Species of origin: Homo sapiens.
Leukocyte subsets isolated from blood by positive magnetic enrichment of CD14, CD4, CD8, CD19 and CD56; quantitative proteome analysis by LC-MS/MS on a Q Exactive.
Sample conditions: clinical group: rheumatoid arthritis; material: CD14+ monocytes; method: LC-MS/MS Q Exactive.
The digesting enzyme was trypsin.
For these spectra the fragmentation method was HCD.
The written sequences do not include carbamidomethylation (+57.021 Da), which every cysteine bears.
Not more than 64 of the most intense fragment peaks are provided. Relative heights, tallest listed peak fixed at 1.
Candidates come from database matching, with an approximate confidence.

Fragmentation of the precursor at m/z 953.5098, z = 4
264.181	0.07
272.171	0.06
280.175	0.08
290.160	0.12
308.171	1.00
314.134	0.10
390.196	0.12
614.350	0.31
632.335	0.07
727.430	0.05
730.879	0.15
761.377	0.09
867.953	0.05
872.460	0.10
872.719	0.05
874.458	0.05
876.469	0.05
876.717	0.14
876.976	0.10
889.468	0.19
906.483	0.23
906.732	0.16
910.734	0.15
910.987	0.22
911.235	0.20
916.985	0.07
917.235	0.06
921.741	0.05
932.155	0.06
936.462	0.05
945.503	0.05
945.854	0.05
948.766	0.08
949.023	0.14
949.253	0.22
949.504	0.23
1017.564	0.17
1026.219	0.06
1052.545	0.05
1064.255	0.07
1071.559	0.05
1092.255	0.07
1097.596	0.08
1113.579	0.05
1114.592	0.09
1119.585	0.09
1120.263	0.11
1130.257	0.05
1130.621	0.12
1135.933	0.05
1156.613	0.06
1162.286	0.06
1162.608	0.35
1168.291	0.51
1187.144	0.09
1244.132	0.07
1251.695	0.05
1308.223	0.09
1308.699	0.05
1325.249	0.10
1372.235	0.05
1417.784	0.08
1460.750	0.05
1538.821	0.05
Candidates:
#1 LGHPDTLNQGEFKELVRKDLQNFLKKENKNEK isolated at M+1, 0.75
Measured neutral mass: 3810.010 Da (M+1 peak)
Peak annotations:
a3 280.175
b3-H2O 290.160
b3 308.171
int. PDT 314.134
y3 390.196
y5 632.335
y6 761.377
y14^2 874.458
y29^4 876.469
y29^4 iso1 876.717
y7 889.468
y30^4 910.734
y30^4 iso1 910.987
y30^4 iso2 911.235
prec-H2O^4 948.766
prec-H2O^4 iso1 949.023
y8 1017.564
y25^3 1026.219
y27^3 1097.596
y28^3 1135.933
y29^3 1168.291
y23^2 1417.784
y25^2 1538.821